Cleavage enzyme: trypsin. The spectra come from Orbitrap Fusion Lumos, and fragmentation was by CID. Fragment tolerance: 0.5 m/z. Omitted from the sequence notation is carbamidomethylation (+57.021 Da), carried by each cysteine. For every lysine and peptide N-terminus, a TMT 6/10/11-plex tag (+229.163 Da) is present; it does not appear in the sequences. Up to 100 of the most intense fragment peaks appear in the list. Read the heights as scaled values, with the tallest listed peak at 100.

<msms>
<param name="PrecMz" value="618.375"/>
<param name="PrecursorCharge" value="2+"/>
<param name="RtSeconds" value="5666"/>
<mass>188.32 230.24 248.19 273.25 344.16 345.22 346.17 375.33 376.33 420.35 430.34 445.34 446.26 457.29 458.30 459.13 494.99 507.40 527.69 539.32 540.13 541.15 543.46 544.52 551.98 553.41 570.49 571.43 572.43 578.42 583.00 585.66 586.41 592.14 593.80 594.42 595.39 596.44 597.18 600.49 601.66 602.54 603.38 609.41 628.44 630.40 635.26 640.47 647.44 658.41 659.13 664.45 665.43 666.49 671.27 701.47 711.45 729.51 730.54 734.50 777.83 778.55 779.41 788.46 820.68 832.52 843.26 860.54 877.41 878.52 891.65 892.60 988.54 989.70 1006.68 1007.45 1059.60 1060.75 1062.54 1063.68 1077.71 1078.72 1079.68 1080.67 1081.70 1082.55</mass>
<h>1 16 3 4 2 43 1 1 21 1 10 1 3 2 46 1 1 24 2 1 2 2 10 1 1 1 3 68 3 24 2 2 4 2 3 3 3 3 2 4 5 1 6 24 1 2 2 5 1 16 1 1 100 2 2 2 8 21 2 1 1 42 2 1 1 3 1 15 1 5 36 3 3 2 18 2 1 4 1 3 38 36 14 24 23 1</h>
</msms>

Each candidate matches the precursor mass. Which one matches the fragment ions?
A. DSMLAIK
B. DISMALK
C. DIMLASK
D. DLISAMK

D, peptide DLISAMK.

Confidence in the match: very high, 99%
Matched peaks: 345.22 is b1 | 376.33 is y1 | 430.34 is a2 | 458.30 is b2 | 459.13 is b2 isotope | 507.40 is y2 | 543.46 is a3 | 571.43 is b3 | 572.43 is b3 isotope | 578.42 is y3 | 609.41 is p-H2O²⁺ | 640.47 is b4-H2O | 658.41 is b4 | 665.43 is y4 | 666.49 is y4 isotope | 701.47 is a5 | 711.45 is b5-H2O | 729.51 is b5 | 730.54 is b5 isotope | 778.55 is y5 | 779.41 is y5 isotope | 832.52 is a6 | 860.54 is b6 | 891.65 is y6 | 892.60 is y6 isotope